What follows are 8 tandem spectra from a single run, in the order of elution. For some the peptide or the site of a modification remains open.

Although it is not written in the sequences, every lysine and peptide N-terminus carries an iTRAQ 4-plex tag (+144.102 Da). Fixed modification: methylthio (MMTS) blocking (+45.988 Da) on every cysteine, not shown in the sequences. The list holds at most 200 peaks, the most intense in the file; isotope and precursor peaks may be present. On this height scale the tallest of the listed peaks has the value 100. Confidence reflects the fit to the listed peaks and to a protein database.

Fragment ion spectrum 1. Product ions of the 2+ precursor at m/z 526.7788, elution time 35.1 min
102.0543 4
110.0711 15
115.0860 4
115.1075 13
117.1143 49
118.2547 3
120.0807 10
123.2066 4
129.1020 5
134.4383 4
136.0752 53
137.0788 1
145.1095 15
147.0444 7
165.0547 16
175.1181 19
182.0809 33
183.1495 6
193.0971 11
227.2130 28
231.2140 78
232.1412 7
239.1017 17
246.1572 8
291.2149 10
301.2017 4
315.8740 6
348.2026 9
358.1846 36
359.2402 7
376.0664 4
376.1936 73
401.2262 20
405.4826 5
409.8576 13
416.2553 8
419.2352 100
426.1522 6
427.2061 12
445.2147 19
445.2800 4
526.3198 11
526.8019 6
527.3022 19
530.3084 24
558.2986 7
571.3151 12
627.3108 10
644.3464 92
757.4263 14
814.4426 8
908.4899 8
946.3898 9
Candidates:
- TLGNNLGGY | 99%
Modifications: only the fixed ones | Matched intensity: 36% | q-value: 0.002 | Precursor neutral mass: 1051.543 Da | Cleavage: one end was not made by the enzyme
Peak assignments: b5 at 644.3464; immonium Y at 136.0752; reporter at 117.1143; y1 at 182.0809; b4 at 530.3084; y2 at 239.1017; whole tag at 145.1095; b6 at 757.4263; reporter at 115.1075; b5-NH3 at 627.3108; b7 at 814.4426; b1 at 246.1572; b3 at 416.2553; b2 at 359.2402; immonium Y isotope at 137.0788

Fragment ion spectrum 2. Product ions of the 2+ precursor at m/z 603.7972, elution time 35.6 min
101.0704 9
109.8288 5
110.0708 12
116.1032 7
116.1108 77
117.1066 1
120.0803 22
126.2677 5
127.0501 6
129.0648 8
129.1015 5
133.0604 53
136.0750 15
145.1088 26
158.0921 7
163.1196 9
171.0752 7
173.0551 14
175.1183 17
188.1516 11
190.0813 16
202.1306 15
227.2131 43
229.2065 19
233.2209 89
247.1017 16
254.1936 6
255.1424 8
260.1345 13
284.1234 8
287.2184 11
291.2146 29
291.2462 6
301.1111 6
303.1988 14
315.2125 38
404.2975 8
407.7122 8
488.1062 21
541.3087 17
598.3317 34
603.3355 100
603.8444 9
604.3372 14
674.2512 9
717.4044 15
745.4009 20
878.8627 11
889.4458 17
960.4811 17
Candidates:
- GLPEGFSGAGGN | 99%
Modifications: only the fixed ones | Matched intensity: 45% | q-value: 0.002 | Precursor neutral mass: 1205.580 Da | Cleavage: one end was not made by the enzyme
Peak assignments: reporter at 116.1108; y1 at 133.0604; b2 at 315.2125; b5 at 598.3317; whole tag at 145.1088; immonium F at 120.0803; b6 at 745.4009; b4 at 541.3087; b9 at 960.4811; b8 at 889.4458; y3 at 247.1017; y2 at 190.0813; b1 at 202.1306; a6 at 717.4044; y2-NH3 at 173.0551; a2 at 287.2184; internal-PEG at 284.1234; reporter at 116.1032; y4-NH3 at 301.1111; reporter at 117.1066

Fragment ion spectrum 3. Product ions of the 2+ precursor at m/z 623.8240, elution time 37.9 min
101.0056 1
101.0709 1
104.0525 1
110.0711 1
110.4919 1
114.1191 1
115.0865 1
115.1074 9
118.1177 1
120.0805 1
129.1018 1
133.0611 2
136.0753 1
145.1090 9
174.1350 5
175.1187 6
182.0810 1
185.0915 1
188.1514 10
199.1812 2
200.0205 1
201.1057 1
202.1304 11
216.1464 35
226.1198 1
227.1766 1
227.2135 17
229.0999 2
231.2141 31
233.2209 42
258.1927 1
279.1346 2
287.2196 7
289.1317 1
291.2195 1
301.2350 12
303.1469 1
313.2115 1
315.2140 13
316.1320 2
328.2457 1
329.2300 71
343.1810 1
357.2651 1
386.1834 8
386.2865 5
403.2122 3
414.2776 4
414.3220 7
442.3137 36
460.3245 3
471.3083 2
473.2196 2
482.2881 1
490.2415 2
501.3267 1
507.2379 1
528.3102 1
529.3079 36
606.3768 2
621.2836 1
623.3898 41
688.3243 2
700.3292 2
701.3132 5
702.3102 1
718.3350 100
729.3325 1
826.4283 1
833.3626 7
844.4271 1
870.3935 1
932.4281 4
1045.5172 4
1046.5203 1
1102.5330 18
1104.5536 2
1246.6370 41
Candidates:
- GLVDPMSPMR | 99%
Modifications: only the fixed ones | Matched intensity: 44% | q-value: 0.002 | Precursor neutral mass: 1245.633 Da | Cleavage: one end was not made by the enzyme
Peak assignments: y6 at 718.3350; prec at 1246.6370; b4 at 529.3079; b2 at 315.2140; b1 at 202.1304; reporter at 115.1074; whole tag at 145.1090; y3-NH3 at 386.1834; a2 at 287.2196; y7 at 833.3626; y1 at 175.1187; a1 at 174.1350; y6-NH3 at 701.3132; a3 at 386.2865; y8 at 932.4281; y9 at 1045.5172; b3 at 414.2776; y3 at 403.2122; y4-NH3 at 473.2196; y6-H2O at 700.3292; y4 at 490.2415; internal-PMS at 316.1320; y5 at 621.2836; b7-H2O at 826.4283; y9 isotope at 1046.5203; reporter at 114.1191; b7 at 844.4271; immonium M at 104.0525; y2-NH3 at 289.1317; y6-NH3 isotope at 702.3102

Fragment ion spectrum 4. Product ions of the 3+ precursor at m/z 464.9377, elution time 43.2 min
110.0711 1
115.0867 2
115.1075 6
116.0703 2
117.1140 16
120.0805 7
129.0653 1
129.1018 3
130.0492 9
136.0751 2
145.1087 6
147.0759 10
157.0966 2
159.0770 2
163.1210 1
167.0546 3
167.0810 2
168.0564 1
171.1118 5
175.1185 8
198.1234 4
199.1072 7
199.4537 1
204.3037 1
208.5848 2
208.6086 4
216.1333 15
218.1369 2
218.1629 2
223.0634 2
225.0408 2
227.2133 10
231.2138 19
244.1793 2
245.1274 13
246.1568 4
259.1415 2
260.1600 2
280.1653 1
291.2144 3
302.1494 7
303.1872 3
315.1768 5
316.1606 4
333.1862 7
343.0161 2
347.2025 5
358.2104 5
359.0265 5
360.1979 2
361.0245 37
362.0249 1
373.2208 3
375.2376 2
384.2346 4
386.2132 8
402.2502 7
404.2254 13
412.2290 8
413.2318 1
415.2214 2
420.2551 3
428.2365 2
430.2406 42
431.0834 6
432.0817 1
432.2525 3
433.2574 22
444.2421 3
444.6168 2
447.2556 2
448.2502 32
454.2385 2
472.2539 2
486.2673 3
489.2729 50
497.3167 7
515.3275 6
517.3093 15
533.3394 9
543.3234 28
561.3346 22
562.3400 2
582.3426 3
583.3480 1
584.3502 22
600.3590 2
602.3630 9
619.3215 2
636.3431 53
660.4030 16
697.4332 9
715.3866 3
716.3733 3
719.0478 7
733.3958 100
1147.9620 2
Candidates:
- TTTIVPFGVGTR | 99%
Modifications: only the fixed ones | Matched intensity: 57% | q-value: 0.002 | Precursor neutral mass: 1391.791 Da | Cleavage: one end was not made by the enzyme
Peak assignments: y7 at 733.3958; y6 at 636.3431; y5 at 489.2729; b3-H2O at 430.2406; b3 at 448.2502; b4-H2O at 543.3234; b4 at 561.3346; b5 at 660.4030; reporter at 117.1140; internal-PF at 245.1274; a4 at 533.3394; y1 at 175.1185; immonium F at 120.0805; y3 at 333.1862; internal-PFG at 302.1494; reporter at 115.1075; whole tag at 145.1087; y3-H2O at 315.1768; b2 at 347.2025; b1 at 246.1568; y3-NH3 at 316.1606; y7-NH3 at 716.3733; y4 at 432.2525; y7-H2O at 715.3866; internal-GV-CO at 129.1018; a3 at 420.2551; y6-NH3 at 619.3215; y2-NH3 at 259.1415; a1 at 218.1629; internal-GT at 159.0770; y5-NH3 at 472.2539; internal-GV at 157.0966; b4 isotope at 562.3400

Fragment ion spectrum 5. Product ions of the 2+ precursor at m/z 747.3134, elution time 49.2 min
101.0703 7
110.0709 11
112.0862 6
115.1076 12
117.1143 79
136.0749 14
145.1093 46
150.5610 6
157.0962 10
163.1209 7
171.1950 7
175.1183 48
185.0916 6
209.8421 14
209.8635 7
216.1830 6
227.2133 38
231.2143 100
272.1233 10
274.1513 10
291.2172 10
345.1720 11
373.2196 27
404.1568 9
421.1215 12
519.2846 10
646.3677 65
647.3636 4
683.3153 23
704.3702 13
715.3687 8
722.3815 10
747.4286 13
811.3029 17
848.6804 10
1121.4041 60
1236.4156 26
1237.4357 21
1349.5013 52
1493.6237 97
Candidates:
- LDSCSDYVMDR | 85%
Modifications: only the fixed ones | Matched intensity: 39% | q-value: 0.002 | Precursor neutral mass: 1492.612 Da
Peak assignments: reporter at 117.1143; y9 at 1121.4041; y1 at 175.1183; whole tag at 145.1093; b2 at 373.2196; y10 at 1236.4156; y5 at 683.3153; b6 at 811.3029; immonium Y at 136.0749; reporter at 115.1076; y3-NH3 at 404.1568; immonium R-NH3 at 112.0862

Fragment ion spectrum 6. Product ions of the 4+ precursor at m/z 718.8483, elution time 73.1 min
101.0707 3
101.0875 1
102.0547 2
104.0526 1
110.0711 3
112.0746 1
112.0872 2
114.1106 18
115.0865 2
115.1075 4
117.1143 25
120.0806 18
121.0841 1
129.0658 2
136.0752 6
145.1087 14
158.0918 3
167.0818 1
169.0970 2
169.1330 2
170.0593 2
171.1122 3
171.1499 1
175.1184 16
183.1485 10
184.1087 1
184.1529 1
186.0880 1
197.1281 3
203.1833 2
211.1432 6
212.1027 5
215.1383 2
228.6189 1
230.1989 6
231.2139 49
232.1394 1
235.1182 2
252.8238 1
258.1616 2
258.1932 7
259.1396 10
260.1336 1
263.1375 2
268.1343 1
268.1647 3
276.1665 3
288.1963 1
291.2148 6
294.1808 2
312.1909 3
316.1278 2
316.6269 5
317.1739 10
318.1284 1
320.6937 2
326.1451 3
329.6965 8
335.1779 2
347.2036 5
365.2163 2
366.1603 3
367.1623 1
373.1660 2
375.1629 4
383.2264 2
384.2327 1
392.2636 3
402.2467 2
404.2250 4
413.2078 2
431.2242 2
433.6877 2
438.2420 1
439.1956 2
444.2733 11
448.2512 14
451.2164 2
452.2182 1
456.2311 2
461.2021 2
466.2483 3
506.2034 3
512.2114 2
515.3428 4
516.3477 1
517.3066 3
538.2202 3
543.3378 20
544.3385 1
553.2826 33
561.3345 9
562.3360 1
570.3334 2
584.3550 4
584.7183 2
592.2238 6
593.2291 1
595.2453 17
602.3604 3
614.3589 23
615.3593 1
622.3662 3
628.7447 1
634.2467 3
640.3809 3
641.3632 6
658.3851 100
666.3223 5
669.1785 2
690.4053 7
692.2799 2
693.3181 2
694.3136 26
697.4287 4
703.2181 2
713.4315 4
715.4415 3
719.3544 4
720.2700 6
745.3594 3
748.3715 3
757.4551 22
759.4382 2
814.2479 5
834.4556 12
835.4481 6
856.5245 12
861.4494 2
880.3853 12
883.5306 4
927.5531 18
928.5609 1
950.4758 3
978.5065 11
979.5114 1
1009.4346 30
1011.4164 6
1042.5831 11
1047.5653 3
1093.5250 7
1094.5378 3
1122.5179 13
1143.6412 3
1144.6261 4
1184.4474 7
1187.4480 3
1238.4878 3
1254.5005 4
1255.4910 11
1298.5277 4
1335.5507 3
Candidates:
- DDYGVWELFLPNNADGSPAIPHGSR picked at isotope +1 | 25%
- DDYGVWEIFLPNNADGSPAIPHGSR picked at isotope +1 | 25%
- DDYGVWELFLPN(deam)NADGSPAIPHGSR | 20%
- DDYGVWELFLPNN(deam)ADGSPAIPHGSR | 15%
Precursor neutral mass: 2871.364 Da (M+1 peak)
Peak assignments for the first candidate: y5 at 553.2826; b7 at 1009.4346; b5 at 694.3136; reporter at 117.1143; reporter at 114.1106; immonium F at 120.0806; b4 at 595.2453; y1 at 175.1184; whole tag at 145.1087; b8 at 1122.5179; b6 at 880.3853; y8 at 834.4556; y10 at 978.5065; y11 at 1093.5250; immonium Y at 136.0752; a5 at 666.3223; b2 at 375.1629; reporter at 115.1075; y11 isotope at 1094.5378; y1-NH3 at 158.0918; immonium H at 110.0711; y15²⁺ at 745.3594; b3 at 538.2202; internal-PNN at 326.1451; immonium E at 102.0547; y4 at 456.2311; internal-PNNAD at 512.2114; immonium R-NH3 at 112.0872; a1 at 232.1394; y4²⁺ at 228.6189; b1 at 260.1336; immonium F isotope at 121.0841; y10 isotope at 979.5114

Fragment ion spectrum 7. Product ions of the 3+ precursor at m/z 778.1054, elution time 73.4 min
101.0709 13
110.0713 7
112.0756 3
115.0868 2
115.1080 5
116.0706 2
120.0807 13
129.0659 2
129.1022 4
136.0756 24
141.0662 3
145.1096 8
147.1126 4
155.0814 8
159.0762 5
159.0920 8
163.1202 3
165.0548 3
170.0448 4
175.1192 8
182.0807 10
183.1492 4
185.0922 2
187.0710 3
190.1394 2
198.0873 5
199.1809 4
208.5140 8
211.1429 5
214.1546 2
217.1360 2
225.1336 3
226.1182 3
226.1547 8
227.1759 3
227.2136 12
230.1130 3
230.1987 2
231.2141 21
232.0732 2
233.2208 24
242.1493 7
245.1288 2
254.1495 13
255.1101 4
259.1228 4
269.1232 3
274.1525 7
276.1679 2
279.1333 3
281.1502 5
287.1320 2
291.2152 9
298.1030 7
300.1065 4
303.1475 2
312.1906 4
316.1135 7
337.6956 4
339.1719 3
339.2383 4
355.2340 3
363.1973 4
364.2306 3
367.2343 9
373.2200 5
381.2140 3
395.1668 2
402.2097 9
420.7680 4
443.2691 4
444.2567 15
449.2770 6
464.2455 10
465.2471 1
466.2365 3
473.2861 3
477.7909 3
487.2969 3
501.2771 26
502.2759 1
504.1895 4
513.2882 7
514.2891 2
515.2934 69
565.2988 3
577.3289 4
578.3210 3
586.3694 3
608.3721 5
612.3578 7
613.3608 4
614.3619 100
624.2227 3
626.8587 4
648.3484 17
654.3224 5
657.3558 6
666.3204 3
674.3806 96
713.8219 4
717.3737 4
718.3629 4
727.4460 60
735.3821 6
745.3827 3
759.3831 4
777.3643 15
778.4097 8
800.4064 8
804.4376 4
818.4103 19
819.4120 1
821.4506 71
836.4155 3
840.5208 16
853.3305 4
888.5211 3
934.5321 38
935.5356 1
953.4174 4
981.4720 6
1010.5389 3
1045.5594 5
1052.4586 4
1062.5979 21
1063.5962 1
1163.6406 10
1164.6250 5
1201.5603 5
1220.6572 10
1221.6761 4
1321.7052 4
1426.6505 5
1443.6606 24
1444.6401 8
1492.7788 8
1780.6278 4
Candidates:
- EVAAVILGGGTGTQLFPLTSTR | 99%
Modifications: only the fixed ones | Matched intensity: 55% | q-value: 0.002 | Precursor neutral mass: 2331.294 Da | Cleavage: one end was not made by the enzyme
Peak assignments: b5 at 614.3619; y6 at 674.3806; y7 at 821.4506; b4 at 515.2934; b6 at 727.4460; y8 at 934.5321; y9 at 1062.5979; b7 at 840.5208; b3 at 444.2567; immonium Q at 101.0709; immonium F at 120.0807; y11 at 1220.6572; y4 at 464.2455; y10 at 1163.6406; y1 at 175.1192; y15 at 1492.7788; whole tag at 145.1096; b1 at 274.1525; internal-QL at 242.1493; y6-NH3 at 657.3558; reporter at 115.1080; internal-GT at 159.0762; internal-PL at 211.1429; y9-NH3 at 1045.5594; b2 at 373.2200; y5 at 577.3289; y12 at 1321.7052; internal-PLT at 312.1906; y3 at 363.1973; internal-PL-CO at 183.1492; y6²⁺ at 337.6956; internal-IL-CO at 199.1809; a5 at 586.3694; internal-GT-H2O at 141.0662; internal-GTQ-H2O at 269.1232; internal-AAVI at 355.2340; internal-TQ at 230.1130; a4 at 487.2969; internal-IL at 227.1759; internal-FP at 245.1288; y2 at 276.1679; internal-QL-CO at 214.1546; internal-GTQ at 287.1320; y9 isotope at 1063.5962; y4 isotope at 465.2471; y8 isotope at 935.5356

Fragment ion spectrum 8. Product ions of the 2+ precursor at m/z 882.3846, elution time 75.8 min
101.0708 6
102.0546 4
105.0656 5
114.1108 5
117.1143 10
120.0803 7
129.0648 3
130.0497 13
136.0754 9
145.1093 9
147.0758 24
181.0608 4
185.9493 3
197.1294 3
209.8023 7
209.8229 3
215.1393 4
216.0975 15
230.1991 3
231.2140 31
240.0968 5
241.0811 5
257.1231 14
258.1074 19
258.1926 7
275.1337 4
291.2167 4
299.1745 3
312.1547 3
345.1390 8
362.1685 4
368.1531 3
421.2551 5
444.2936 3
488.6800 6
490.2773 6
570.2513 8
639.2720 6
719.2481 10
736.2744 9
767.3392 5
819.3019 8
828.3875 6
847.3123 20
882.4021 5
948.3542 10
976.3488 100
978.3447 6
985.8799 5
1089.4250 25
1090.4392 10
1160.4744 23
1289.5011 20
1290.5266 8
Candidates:
- LYCCQELAEISQQ | 99%
Modifications: only the fixed ones | Matched intensity: 69% | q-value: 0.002 | Precursor neutral mass: 1762.755 Da | Cleavage: one end was not made by the enzyme
Peak assignments: b6 at 976.3488; b7 at 1089.4250; y1 at 147.0758; b8 at 1160.4744; b9 at 1289.5011; b5 at 847.3123; y2-NH3 at 258.1074; internal-SQ at 216.0975; y2-H2O at 257.1231; y1-NH3 at 130.0497; a6 at 948.3542; b4 at 719.2481; reporter at 117.1143; immonium Y at 136.0754; whole tag at 145.1093; y3-NH3 at 345.1390; b3 at 570.2513; b1 at 258.1926; immonium Q at 101.0708; reporter at 114.1108; b2 at 421.2551; y2 at 275.1337; y3 at 362.1685; immonium E at 102.0546; y1-H2O at 129.0648; a1 at 230.1991

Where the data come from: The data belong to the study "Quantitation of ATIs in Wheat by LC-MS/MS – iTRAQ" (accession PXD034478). Species in the dataset: Triticum aestivum and Triticum turgidum subsp. durum. Flour extracted with 50% 1-propanol/Tris/DTT (total extractable protein), acetone precipitation, trypsin digestion, iTRAQ 4-plex labelling, high-pH RP fractionation into 12 fractions, nanoLC on PepMap C18 with Q Exactive HF DDA. Recorded for this sample: material: wholemeal flour (grain); extract: total extractable protein (50% 1-propanol, Tris-HCl, DTT), tryptic peptides; itraq mix: control cultivar (114, 116) and ATI-silenced line (115, 117). Digested with trypsin. Mass spectrometer: Q Exactive HF.